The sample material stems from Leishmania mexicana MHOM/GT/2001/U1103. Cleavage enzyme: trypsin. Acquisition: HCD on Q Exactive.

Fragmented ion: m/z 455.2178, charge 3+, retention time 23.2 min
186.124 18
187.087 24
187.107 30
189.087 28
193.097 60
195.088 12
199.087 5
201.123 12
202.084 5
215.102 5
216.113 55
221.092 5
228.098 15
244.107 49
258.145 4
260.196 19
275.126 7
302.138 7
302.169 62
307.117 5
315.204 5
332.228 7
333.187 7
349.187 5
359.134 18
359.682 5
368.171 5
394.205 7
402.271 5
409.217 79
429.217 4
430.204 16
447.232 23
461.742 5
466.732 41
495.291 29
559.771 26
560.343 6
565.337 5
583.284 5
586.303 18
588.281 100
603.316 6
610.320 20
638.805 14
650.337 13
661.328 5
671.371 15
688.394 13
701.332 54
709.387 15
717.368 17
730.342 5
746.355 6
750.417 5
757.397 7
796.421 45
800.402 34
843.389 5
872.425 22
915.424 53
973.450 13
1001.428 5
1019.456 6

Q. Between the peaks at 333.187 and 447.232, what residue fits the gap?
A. Observed difference: 114.045. Matching residue: asparagine (N). Residue mass: 114.043.

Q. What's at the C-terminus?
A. That is arginine (R).

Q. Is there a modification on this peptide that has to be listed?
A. No.

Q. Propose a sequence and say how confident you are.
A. STGWDVDRNSAR (confidence 0.99)

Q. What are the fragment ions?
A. {"DV-CO internal": 187.107, "b2": 189.087, "NS internal": 202.084, "DV internal": 215.102, "GW-CO internal": 216.113, "b3-H2O": 228.098, "GW internal": 244.107, "y5²⁺": 302.169, "y3": 333.187, "GWD internal": 359.134, "y6²⁺": 359.682, "y7²⁺": 409.217, "y4-H2O": 429.217, "y4-NH3": 430.204, "y4": 447.232, "y8²⁺": 466.732, "y9²⁺": 559.771, "y5-NH3": 586.303, "y10²⁺": 588.281, "y11²⁺": 638.805, "y6-NH3": 701.332, "y7-NH3": 800.402, "y8-NH3": 915.424}

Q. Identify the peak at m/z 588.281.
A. You are looking at y10²⁺ at m/z 588.281, which corresponds to the last 10 residues (GWDVDRNSAR), charge 2+.

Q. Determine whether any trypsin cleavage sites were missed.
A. 1 skipped, after R8.